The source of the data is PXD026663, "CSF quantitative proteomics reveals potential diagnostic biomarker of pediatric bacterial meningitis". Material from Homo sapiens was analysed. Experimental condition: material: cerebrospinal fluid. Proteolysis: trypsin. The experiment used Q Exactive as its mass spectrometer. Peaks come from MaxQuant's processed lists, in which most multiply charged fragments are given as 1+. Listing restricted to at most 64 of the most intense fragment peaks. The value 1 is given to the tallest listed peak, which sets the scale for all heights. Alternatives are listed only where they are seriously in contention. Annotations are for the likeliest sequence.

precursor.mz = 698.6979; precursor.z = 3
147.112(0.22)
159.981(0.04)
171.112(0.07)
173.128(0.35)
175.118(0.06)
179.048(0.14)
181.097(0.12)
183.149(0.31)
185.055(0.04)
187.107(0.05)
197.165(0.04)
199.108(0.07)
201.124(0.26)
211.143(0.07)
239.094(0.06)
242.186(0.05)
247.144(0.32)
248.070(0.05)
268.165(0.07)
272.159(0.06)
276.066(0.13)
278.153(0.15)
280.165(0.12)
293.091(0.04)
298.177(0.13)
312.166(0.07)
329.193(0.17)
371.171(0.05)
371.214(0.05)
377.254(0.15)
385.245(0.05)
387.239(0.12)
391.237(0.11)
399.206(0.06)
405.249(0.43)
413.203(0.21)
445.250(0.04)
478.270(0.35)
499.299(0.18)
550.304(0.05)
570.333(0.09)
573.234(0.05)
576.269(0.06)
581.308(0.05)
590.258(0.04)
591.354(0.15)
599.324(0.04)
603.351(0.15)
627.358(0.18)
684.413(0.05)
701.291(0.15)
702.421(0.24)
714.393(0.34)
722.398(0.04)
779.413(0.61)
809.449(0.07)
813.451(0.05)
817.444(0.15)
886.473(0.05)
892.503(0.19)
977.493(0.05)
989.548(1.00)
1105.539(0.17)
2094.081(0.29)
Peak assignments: 147.112 -> y1 +K; 278.153 -> y2 +M; 391.237 -> y3 +L; 478.270 -> y4 +S; 591.354 -> y5 +I; 722.398 -> y6 +M; 779.413 -> y7 +G; 892.503 -> y8 +L; 989.548 -> y9 +P; 242.186 -> b2 +KI; 405.249 -> b3 +Y; 603.351 -> b5 +PT; 702.421 -> b6 +V; 817.444 -> b7 +N[+0.9840]; 1105.539 -> b9 +C[+57.0215]Q; 550.304 -> y10-H2O++; 387.239 -> b3-H2O; 684.413 -> b6-H2O; 377.254 -> a3; 2094.081 -> p; 171.112 -> int LG; 173.128 -> int TV-CO; 181.097 -> int PT-H2O; 183.149 -> int PL-CO; 199.108 -> int PT; 201.124 -> int TV; 211.143 -> int PL; 248.070 -> int N[+0.9840]C[+57.0215]-CO; 268.165 -> int PLG; 276.066 -> int N[+0.9840]C[+57.0215]; 280.165 -> int PTV-H2O; 298.177 -> int PTV; 399.206 -> int PLGM; 413.203 -> int PTVN[+0.9840]; 445.250 -> int MISL; 573.234 -> int PTVN[+0.9840]C[+57.0215]; 599.324 -> int PLGMIS; 701.291 -> int PTVN[+0.9840]C[+57.0215]Q
Call: KIYPTVN[+0.9840]C[+57.0215]QPLGMISLMK
ID confidence: high, 99%
PTMs: deamidation on N7 and carbamidomethylation on C8
Monoisotopic mass: 2093.0723 Da
Precursor error: -0.2 ppm
Backbone bonds with an ion: 14 of 17
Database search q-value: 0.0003
Residues whose order the peaks leave open: K1-I2, P4-T5, C8-Q9